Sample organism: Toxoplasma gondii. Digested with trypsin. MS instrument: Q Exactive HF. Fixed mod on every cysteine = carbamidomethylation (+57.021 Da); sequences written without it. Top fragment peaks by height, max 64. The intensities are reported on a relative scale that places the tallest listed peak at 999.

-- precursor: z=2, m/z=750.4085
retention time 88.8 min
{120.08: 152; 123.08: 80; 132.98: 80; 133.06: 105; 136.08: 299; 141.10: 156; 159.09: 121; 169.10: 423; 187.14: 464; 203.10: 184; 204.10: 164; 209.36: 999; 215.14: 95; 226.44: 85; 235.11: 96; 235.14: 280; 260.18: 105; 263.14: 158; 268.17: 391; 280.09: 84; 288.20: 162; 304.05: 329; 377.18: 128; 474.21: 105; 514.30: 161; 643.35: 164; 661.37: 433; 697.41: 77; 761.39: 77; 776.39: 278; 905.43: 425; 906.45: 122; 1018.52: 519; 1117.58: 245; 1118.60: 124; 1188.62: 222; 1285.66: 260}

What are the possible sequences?
TLPAVLEDFPEIR
Est. probability: 0.99

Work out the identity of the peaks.
Imm-F 120.08
int(PA-CO) 141.10
int(PA) 169.10
a2+ 187.14
b2+ 215.14
int(PAV) 268.17
y2+ 288.20
y4+ 514.30
y11++ 643.35
y5+ 661.37
y6+ 776.39
y7+ 905.43
y8+ 1018.52
y9+ 1117.58
y10+ 1188.62
y11+ 1285.66

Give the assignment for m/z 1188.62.
m/z 1188.62 corresponds to y10+, i.e. the last 10 residues (AVLEDFPEIR), charge 1+.

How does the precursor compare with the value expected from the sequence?
The m/z should be 750.4088 in theory, so the error is -0.5 ppm.